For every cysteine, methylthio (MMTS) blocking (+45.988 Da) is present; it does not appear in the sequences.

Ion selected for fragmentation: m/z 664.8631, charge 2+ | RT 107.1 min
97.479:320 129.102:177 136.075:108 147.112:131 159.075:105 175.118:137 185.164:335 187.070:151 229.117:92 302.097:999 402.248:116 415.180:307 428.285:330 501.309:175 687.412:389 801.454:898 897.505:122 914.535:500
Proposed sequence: DADLLNSVVVQR
Confidence: very strong
Modifications: none | Formula: C56H97N17O20 | Error: +1.6 ppm | Explained intensity: 74% | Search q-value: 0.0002 | Organism: Saccharomyces cerevisiae | Neutral mass: 1327.712 Da | Order not fixed by the main ion series: D1-A2, S7-V8, V10-Q11
Fragment matches:
- 302.10: b3
- 801.45: y7
- 914.54: y8
- 687.41: y6
- 415.18: b4
- 501.31: y4
- 187.07: b2
- 175.12: y1
- 897.51: y8-NH3
- 402.25: y3
- 159.08: a2
- 229.12: internal-DL

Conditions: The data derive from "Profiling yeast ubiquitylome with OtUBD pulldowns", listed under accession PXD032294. Species of origin: Saccharomyces cerevisiae. Sample conditions: material: whole cell lysate, affinity pulldown eluate; medium: YPD; time: mid-exponential phase. Cleavage enzyme: trypsin. Data were collected on Q Exactive.